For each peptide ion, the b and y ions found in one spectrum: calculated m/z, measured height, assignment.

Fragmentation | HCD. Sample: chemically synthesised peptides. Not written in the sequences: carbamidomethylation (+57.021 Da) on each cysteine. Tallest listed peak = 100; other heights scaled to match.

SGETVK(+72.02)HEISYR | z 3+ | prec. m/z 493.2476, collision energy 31
"145.061","100" <b2>
"175.119","44" <y1>
"213.111","1" <y3++>
"269.653","1" <y4++>
"274.103","20" <b3>
"338.182","18" <y2>
"375.151","6" <b4>
"402.704","37" <y6++>
"425.214","35" <y3>
"474.219","4" <b5>
"502.762","92" <y7++>
"538.298","47" <y4>
"552.296","35" <y8++>
"602.820","59" <y9++>
"667.341","97" <y5>
"695.852","46" <y11++>
"804.400","72" <y6>
"940.437","4" <b8>
"1004.516","22" <y7>
"1103.584","7" <y8>

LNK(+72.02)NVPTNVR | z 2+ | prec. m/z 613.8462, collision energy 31
"175.119","22" <y1>
"228.134","13" <b2>
"274.187","3" <y2>
"343.203","5" <y6++>
"388.230","3" <y3>
"428.250","18" <b3>
"489.278","4" <y4>
"500.283","2" <y8++>
"542.293","9" <b4>
"557.304","2" <y9++>
"586.331","100" <y5>
"641.362","4" <b5>
"685.399","17" <y6>
"799.442","33" <y7>
"839.462","1" <b7>
"999.558","16" <y8>
"1113.601","1" <y9>

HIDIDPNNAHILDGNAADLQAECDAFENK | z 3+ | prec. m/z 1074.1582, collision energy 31
"131.081","4" <y2++>
"147.113","20" <y1>
"240.134","4" <b4++>
"251.150","75" <b2>
"261.156","34" <y2>
"366.177","32" <b3>
"390.198","19" <y3>
"460.217","6" <b8++>
"479.261","10" <b4>
"537.267","11" <y4>
"564.265","62" <b10++>
"594.288","100" <b5>
"608.304","20" <y5>
"620.807","46" <b11++>
"677.349","19" <b12++>
"691.341","3" <b6>
"720.309","2" <y12++>
"723.331","19" <y6>
"734.863","15" <b13++>
"763.373","11" <b14++>
"805.384","9" <b7>
"820.395","14" <b15++>
"855.913","15" <b16++>
"883.361","13" <y7>
"891.432","5" <b17++>
"919.427","6" <b8>
"934.392","4" <y17++>
"948.945","34" <b18++>
"990.464","33" <b9>
"1005.487","26" <b19++>
"1047.476","1" <y19++>
"1069.517","37" <b20++>
"1083.441","31" <y9>
"1105.035","7" <b21++>
"1127.523","2" <b10>
"1151.524","1" <y21++>
"1169.557","5" <b22++>
"1211.500","28" <y10>
"1240.607","6" <b11>
"1249.572","1" <b23++>
"1307.085","4" <b24++>
"1314.093","33" <y24++>
"1324.584","19" <y11>
"1342.604","6" <b25++>
"1353.691","3" <b12>
"1371.607","2" <y25++>
"1428.149","5" <y26++>
"1439.611","5" <y12>
"1468.718","1" <b13>
"1485.662","3" <y27++>
"1510.648","2" <y13>
"1581.685","4" <y14>
"1695.728","2" <y15>
"1752.749","11" <y16>
"1867.776","4" <y17>
"1980.860","4" <y18>

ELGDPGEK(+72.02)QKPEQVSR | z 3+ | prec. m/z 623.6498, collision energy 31
"175.119","58" <y1>
"243.134","48" <b2>
"245.143","1" <y4++>
"300.155","23" <b3>
"361.219","2" <y3>
"415.182","23" <b4>
"489.278","4" <y4>
"569.257","1" <b6>
"586.325","5" <y9++>
"650.846","15" <y10++>
"679.357","13" <y11++>
"715.373","36" <y6>
"727.884","100" <y12++>
"813.908","13" <y14++>
"843.468","2" <y7>
"898.415","1" <b8>
"971.527","5" <y8>
"1171.643","4" <y9>
"1300.686","1" <y10>
"1357.707","1" <y11>

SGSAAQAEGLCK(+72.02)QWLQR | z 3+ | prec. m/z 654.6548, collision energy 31
"145.061","15" <b2>
"175.119","99" <y1>
"232.093","42" <b3>
"303.130","11" <b4>
"303.178","73" <y2>
"365.703","3" <y5++>
"374.167","21" <b5>
"416.262","58" <y3>
"465.761","11" <y6++>
"502.226","18" <b6>
"545.777","5" <y7++>
"573.263","13" <b7>
"602.341","100" <y4>
"680.812","1" <b13++>
"702.305","10" <b8>
"730.399","71" <y5>
"759.327","18" <b9>
"872.411","23" <b10>
"930.516","61" <y6>
"1260.652","4" <y9>